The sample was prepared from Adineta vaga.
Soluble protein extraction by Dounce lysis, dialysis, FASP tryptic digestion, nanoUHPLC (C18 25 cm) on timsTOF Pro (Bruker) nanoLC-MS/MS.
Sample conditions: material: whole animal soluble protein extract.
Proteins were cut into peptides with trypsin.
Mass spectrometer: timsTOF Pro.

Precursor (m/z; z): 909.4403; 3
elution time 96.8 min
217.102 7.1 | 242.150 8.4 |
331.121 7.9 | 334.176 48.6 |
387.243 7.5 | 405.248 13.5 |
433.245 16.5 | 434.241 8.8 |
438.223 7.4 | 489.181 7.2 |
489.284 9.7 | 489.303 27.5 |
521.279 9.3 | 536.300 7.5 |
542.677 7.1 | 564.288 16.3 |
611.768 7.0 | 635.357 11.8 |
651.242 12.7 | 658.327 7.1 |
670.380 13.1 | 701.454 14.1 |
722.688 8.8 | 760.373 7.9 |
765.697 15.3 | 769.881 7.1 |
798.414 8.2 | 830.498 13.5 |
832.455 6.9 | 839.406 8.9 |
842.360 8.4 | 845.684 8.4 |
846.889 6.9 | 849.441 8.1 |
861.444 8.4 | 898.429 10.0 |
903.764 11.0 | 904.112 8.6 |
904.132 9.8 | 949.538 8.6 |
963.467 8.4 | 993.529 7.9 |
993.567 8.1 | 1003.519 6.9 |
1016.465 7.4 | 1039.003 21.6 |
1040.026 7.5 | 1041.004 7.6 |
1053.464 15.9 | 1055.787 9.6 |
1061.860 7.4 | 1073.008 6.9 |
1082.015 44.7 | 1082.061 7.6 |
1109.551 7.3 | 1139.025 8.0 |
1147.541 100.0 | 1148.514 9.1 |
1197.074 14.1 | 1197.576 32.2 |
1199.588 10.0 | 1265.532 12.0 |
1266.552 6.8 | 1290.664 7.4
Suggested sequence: no reliable match
Neutral mass: 2725.299 Da